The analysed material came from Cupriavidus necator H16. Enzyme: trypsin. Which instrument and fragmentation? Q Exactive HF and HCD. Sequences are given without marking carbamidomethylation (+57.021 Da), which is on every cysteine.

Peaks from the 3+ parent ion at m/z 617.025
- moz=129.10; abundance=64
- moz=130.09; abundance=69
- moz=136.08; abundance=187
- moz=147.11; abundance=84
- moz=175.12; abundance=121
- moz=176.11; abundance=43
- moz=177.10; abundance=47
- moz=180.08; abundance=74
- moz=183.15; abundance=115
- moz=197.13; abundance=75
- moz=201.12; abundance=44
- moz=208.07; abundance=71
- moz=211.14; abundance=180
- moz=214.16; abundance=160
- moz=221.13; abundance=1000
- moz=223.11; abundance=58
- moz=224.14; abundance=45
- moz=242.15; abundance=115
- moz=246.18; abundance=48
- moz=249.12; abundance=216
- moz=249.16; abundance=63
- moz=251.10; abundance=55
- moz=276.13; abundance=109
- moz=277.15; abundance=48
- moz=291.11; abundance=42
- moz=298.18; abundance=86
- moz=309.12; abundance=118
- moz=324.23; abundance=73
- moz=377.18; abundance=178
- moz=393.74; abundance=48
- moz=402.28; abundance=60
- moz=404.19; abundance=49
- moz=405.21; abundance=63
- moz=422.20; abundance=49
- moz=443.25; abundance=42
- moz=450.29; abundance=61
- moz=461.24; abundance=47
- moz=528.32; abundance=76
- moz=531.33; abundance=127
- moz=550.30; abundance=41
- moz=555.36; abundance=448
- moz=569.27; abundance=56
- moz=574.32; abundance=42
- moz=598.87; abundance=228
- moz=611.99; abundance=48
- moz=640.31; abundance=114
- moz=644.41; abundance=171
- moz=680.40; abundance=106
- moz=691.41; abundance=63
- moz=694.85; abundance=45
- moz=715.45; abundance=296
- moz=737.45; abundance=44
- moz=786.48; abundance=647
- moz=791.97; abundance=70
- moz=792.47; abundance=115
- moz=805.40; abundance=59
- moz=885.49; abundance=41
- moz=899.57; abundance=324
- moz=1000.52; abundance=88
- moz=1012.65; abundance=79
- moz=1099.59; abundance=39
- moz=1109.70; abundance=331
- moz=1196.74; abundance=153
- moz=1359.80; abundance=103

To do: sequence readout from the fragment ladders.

The neutral mass is 1848.053 Da for the 3+ precursor at m/z 617.025.

The y series is read from the C-terminus and starts from water plus a proton (19.018):
y1 175.12: +156.10 = R
y3 402.28: +227.16 = a mass that would fit K + V
y4 531.33: +129.05 = E
y5 644.41: +113.08 = L/I
y6 715.45: +71.04 = A
y7 786.48: +71.03 = A
y8 899.57: +113.09 = L/I
y9 1012.65: +113.08 = L/I
y10 1109.70: +97.05 = P
y11 1196.74: +87.04 = S
y12 1359.80: +163.06 = Y
End of the y ladder to MH+: 489.26 = a gap of unknown composition

Reading the b ions from the N-terminus, with a proton (1.007) as the start:
b2 249.12: +248.11 = a mass that would fit F + T
b3 377.18: +128.06 = Q

Between the cleavages of b 377.18 and y 1359.80, by the precursor mass: 113.09 = L/I

That gives <248.11>QLYSPLLAALE<227.16>R; these steps do not settle the rest. Mass does not tell L from I, so L stands for either.

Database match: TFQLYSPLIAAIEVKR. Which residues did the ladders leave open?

Gap 248.11 -> TF (248.116)
Gap 227.16 -> VK (227.163)
Total: 1848.051 Da calculated, 1848.053 Da from the precursor.

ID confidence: 99%
Peak assignments:
- a2+, 221.13
- y7+, 786.48
- y10++, 555.36
- y10+, 1109.70
- y8+, 899.57
- y6+, 715.45
- y11++, 598.87
- b2+, 249.12
- imm. Y, 136.08
- int(PL), 211.14
- b3+, 377.18
- y5+, 644.41
- int(QL-CO), 214.16
- y11+, 1196.74
- y4+, 531.33
- y1+, 175.12
- int(QL), 242.15
- int(PL-CO), 183.15
- y14-NH3++, 792.47
- int(FQ), 276.13
- y12++, 680.40
- y12+, 1359.80
- int(SPL), 298.18
- y9+, 1012.65
- int(PLI), 324.23
- y14-H2O++, 791.97
- int(QLY), 405.21
- int(LY-CO), 249.16
- y8++, 450.29
- y3+, 402.28
- int(YS-CO), 223.11
- int(YS), 251.10
- int(LY), 277.15
- y7++, 393.74
- int(LYSP), 461.24